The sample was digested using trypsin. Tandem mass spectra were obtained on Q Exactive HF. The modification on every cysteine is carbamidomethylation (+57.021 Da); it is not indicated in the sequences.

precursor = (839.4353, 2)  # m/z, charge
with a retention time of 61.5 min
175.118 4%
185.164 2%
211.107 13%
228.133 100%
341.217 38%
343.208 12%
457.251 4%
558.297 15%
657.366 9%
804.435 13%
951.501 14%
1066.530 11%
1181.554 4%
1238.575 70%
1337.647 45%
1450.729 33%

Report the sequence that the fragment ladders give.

At charge 2+, a precursor m/z of 839.4353 gives a neutral mass of 1676.856 Da.

y ions read from the C-terminal end; the starting point is water plus a proton (19.018):
y1 175.118: +156.100 = R
y3 343.208: +168.090 = a gap that could be A + P
y4 457.251: +114.043 = N
y5 558.297: +101.046 = T
y6 657.366: +99.069 = V
y7 804.435: +147.069 = F
y8 951.501: +147.066 = F
y9 1066.530: +115.029 = D
y10 1181.554: +115.024 = D
y11 1238.575: +57.021 = G
y12 1337.647: +99.072 = V
y13 1450.729: +113.082 = L/I
Step from the final y ion to the whole peptide (MH+): 227.13 = a gap that could be A + R, or L/I + N, or Q + V

b series from the N-terminal end, starting value H+ (1.007):
b2 228.133: +227.126 = a gap that could be A + R, or L/I + N, or Q + V
b3 341.217: +113.084 = L/I

Together the steps give [gap 227.126]LVGDDFFVTN[gap 168.090]R, with each open stretch written as its mass. Read L as L or I.

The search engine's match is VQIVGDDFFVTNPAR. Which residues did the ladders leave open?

- VQ: calculated 227.127, observed 227.126
- PA: calculated 168.090, observed 168.090
Peptide mass: 1676.852 Da (calculated).

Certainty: secure, 99%
Explained peaks:
  175.118 y1
  343.208 y3
  457.251 y4
  558.297 y5
  657.366 y6
  804.435 y7
  951.501 y8
  1066.530 y9
  1181.554 y10
  1238.575 y11
  1337.647 y12
  1450.729 y13
  228.133 b2
  341.217 b3
  211.107 b2-NH3